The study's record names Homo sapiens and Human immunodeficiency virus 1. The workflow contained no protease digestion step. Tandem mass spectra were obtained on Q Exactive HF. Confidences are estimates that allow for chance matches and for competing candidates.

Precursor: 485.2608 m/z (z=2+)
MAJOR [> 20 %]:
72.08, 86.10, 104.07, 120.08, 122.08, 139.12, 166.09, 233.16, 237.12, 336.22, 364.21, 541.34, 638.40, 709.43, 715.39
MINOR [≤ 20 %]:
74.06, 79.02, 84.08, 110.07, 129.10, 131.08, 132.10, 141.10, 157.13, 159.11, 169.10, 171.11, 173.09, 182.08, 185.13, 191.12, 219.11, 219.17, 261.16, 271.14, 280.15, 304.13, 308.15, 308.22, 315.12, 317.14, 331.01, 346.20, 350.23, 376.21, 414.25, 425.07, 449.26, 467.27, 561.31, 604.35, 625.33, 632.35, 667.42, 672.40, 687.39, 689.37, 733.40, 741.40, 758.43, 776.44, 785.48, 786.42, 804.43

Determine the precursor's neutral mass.
Mass (neutral) 968.507 Da, computed as (m/z − 1.00728) × 2.

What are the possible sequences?
SVRAFATAF [0.99]

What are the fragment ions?
72.08,imm. V
74.06,imm. T
120.08,imm. F
159.11,a2
166.09,y1
169.10,b2-H2O
219.11,y2-H2O
237.12,y2
414.25,b4
561.31,b5
604.35,a6
632.35,b6
715.39,b7-H2O
733.40,b7
776.44,a8
786.42,b8-H2O
804.43,b8

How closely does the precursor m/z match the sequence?
The computed m/z is 485.2613; the error is therefore -0.9 ppm.

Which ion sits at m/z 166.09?
The peak at m/z 166.09 comes from y1, that is, the last residue (F), charge 1+.

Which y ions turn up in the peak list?
y1 and y2.